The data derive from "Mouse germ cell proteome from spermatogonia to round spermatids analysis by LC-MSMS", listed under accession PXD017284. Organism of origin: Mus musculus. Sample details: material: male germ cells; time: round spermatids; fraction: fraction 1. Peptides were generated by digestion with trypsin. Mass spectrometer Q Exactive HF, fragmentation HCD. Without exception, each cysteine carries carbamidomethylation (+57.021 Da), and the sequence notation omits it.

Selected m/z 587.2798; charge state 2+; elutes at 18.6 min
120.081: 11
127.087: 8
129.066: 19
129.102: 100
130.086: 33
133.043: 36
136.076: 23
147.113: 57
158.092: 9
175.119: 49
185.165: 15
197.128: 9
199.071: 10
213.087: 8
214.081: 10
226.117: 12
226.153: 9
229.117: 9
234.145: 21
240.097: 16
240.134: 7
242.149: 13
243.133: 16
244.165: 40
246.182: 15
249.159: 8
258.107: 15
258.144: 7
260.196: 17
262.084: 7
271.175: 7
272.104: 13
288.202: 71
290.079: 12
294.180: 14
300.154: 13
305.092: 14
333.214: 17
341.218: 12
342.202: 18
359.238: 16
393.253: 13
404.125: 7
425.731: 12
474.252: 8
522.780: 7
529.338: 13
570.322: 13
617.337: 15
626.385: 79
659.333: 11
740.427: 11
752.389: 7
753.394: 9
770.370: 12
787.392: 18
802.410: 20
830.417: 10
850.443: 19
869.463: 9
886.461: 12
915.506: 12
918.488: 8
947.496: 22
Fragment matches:
mz,ion
129.102,y1-H2O+
626.385,y6+
147.113,y1+
133.043,Imm-C(cam)
130.086,y1-NH3+
234.145,y2+
333.214,y3+
305.092,b3+
294.180,int. PPV
529.338,y5+
740.427,y7+
869.463,y8+
404.125,int. CEN
Best hit: SGCENPPVVSK
Confidence in the match: 99%
Alternatives: none found
Chemical formula: C48H80N14O18S | Theoretical neutral mass: 1172.5496 Da | Precursor error: -3.9 ppm | Intensity explained: 35% | Protein's organism: Mus musculus